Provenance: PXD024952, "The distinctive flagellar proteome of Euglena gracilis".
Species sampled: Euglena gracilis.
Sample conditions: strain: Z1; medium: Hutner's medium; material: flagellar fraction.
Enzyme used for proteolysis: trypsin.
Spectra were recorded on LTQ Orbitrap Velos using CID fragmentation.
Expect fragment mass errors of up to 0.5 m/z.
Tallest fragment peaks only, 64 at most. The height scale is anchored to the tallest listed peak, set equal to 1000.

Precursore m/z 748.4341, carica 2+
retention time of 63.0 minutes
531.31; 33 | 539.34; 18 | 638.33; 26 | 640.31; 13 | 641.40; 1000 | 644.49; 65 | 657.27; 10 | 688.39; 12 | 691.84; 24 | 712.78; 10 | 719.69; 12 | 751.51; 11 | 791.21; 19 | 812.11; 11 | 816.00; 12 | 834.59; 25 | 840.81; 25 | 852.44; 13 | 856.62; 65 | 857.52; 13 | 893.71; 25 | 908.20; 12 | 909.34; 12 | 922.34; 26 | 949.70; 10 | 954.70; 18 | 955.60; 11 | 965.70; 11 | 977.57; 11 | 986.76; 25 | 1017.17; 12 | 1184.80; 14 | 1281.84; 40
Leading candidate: LTPGD(+57.02)VLVLENLR
Estimated probability: 70%
Assigned peaks:
ion	m/z
y4	531.31
y11++	641.40
y5	644.49
y12++	691.84
b8-H2O	834.59
y7	856.62
y7 M+1	857.52
y11	1281.84